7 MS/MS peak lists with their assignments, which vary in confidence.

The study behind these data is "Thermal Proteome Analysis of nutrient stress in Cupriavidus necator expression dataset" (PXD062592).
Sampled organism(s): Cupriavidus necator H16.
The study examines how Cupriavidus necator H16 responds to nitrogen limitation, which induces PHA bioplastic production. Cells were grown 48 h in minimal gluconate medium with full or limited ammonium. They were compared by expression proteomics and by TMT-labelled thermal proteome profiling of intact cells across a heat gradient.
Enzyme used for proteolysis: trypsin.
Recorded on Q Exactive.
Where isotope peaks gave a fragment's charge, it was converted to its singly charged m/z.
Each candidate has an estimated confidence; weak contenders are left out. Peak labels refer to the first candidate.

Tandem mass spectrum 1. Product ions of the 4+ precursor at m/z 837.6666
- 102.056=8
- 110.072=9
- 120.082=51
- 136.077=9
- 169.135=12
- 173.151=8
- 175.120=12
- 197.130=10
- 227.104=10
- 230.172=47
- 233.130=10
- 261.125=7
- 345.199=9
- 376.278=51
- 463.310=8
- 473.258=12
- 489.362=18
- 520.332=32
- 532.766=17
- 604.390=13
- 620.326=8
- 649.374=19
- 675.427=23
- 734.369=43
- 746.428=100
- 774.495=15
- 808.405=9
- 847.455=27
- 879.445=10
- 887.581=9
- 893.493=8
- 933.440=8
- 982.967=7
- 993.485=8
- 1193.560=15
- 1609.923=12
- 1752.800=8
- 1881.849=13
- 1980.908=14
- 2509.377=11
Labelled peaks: 376.278 y1; 463.310 y2; 520.332 y3; 649.374 y4; 746.428 y5; 893.493 y6; 345.199 b1; 473.258 b2; 620.326 b3; 734.369 b4; 847.455 b5; 1752.800 b13; 1881.849 b14; 1980.908 b15; 169.135 internal PV-28; 197.130 internal PV; 227.104 internal PE; 233.130 internal PY-28; 261.125 internal PY; 102.056 imm E; 120.082 imm F; 136.077 imm Y; 230.172 whole tag
Assignment: (+229.16)-DQFNLPVADDQLEEVPYITFPEGSK(+229.16), carrying a calcium ion in place of two protons (+37.947 Da) at an undetermined site - 0.60; alternatively (+229.16)-DQFNIPVADDQLEEVPYITFPEGSK(+229.16), carrying a calcium ion in place of two protons (+37.947 Da) at an undetermined site - 0.30
The sequence fits with Ile and with Leu.

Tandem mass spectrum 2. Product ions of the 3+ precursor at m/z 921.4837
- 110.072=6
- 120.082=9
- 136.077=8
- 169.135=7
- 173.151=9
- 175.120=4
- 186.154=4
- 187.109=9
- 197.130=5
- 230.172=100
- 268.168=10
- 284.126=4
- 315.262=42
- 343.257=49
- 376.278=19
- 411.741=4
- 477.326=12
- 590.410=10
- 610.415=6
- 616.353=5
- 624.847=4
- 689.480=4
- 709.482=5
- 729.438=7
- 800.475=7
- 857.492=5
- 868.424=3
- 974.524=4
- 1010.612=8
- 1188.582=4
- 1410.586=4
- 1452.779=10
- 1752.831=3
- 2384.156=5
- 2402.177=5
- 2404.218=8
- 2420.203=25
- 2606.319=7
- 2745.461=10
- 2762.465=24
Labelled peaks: 376.278 y1; 477.326 y2; 590.410 y3; 689.480 y4; 1010.612 y7; 2420.203 y21; 343.257 b1; 610.415 b4; 709.482 b5; 1752.831 b15; 2402.177 y21-18; 315.262 a1; 169.135 internal PV-28; 197.130 internal PV; 268.168 internal PVA; 120.082 imm F; 136.077 imm Y; 230.172 whole tag
Assignment: (+229.16)-IPVAVFEGINAGDSDYSAVITK(+229.16) with a calcium ion in place of two protons (+37.947 Da); the site is not settled - 0.40

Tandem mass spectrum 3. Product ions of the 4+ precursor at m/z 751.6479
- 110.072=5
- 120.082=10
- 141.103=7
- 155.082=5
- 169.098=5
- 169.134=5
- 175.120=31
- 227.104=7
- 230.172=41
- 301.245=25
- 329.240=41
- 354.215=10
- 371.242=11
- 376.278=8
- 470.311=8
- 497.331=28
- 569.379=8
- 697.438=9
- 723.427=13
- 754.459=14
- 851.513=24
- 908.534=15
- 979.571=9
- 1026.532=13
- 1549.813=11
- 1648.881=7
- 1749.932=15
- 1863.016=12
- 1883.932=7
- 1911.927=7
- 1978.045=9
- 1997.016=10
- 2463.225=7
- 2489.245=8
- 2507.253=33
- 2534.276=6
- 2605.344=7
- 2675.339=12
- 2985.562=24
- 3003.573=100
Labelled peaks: -
Assignment: not identified

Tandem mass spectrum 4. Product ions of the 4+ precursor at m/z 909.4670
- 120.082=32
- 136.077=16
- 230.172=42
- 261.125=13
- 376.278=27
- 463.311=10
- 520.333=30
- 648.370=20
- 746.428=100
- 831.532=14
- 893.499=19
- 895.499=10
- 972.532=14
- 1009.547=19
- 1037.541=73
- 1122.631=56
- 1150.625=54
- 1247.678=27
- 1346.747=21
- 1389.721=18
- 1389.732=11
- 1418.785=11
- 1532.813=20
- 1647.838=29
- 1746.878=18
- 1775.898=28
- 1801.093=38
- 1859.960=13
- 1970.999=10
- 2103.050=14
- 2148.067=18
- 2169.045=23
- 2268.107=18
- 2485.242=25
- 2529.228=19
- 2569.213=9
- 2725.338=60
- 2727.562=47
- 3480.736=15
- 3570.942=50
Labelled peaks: 376.278 y1; 463.311 y2; 520.333 y3; 746.428 y5; 893.499 y6; 1746.878 y13; 1859.960 y14; 2103.050 y16; 2485.242 y20; 648.370 b3; 1037.541 b6; 1150.625 b7; 1247.678 b8; 1346.747 b9; 1532.813 b11; 1647.838 b12; 1775.898 b13; 2169.045 b16; 2268.107 b17; 1970.999 y15-17; 2725.338 b21-17; 1009.547 a6; 1122.631 a7; 261.125 internal PY; 120.082 imm F; 136.077 imm Y; 230.172 whole tag
Assignment: (+229.16)-FRDQFNLPVADDQLEEVPYITFPEGSK(+229.16) and a sodium ion in place of a proton (+21.982 Da), position not fixed by the fragments - 0.60; alternatively (+229.16)-FRDQFNIPVADDQLEEVPYITFPEGSK(+229.16) with a sodium ion in place of a proton (+21.982 Da) (unlocalised) - 0.30
The sequence fits with Ile and with Leu.

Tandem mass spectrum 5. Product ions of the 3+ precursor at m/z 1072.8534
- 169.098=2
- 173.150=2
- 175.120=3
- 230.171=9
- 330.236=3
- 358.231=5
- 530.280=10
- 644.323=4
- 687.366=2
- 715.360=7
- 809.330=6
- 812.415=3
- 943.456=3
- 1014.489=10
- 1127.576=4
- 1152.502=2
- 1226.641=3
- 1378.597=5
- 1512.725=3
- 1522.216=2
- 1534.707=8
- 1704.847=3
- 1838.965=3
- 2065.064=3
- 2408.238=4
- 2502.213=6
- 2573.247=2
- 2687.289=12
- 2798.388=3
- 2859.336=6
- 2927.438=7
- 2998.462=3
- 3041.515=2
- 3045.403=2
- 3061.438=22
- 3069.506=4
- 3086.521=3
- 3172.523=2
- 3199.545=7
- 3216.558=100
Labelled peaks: 809.330 y8; 1152.502 y11; 1378.597 y13; 1534.707 y14; 2502.213 y23; 2573.247 y24; 2687.289 y25; 2859.336 y27; 358.231 b1; 530.280 b3; 644.323 b4; 715.360 b5; 812.415 b6; 943.456 b7; 1014.489 b8; 1127.576 b9; 1226.641 b10; 1838.965 b15; 2065.064 b17; 2408.238 b20; 2798.388 b24; 2927.438 b25; 2998.462 b26; 3069.506 b27; 330.236 a1; 687.366 a5; 3041.515 a27; 3216.558 precursor; 169.098 internal AP; 230.171 whole tag
Assignment: (+229.16)-QGDNAPMALVELVDRPEITEAPAEEAAE with a sodium ion in place of a proton (+21.982 Da); the site is not settled - 0.90
Species: Cupriavidus necator

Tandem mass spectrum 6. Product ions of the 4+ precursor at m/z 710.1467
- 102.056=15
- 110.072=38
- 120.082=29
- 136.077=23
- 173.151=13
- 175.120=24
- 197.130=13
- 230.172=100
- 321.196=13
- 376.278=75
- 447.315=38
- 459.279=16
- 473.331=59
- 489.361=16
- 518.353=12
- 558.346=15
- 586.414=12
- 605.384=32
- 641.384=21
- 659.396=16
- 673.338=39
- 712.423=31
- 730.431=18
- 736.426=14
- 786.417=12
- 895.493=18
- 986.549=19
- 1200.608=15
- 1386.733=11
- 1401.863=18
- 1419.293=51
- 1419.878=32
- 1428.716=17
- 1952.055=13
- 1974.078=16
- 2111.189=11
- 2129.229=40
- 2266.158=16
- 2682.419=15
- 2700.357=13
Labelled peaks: 376.278 y1; 473.331 y2; 673.338 b4; 786.417 b5; 2266.158 b17; 1419.293 precursor^2; 120.082 imm F; 230.172 whole tag
Assignment: (+229.16)-VDNDLVSDNEGALK(+229.16)FPAVPK(+229.16), carrying a sodium ion in place of a proton (+21.982 Da) at an undetermined site - 0.40

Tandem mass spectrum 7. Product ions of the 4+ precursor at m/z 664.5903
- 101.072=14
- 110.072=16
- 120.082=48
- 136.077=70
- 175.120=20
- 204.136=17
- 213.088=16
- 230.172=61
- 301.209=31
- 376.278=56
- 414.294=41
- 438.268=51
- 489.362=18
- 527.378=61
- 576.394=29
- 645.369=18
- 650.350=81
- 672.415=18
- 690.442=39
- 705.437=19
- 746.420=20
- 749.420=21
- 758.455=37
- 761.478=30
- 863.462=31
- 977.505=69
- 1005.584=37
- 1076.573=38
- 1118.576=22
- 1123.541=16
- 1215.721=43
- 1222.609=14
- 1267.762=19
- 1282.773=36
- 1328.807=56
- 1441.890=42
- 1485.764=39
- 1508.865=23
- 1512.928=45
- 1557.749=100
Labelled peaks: 376.278 y1; 489.362 y2; 576.394 y3; 705.437 y4; 301.209 b1; 414.294 b2; 527.378 b3; 690.442 b4; 761.478 b5; 1557.749 b14; 136.077 imm Y; 230.172 whole tag
Assignment: (+229.16)-AIIYAATGNGSVGDYMVESLK(+229.16) + a calcium ion in place of two protons (+37.947 Da) (site open) - 0.90
Species: Cupriavidus necator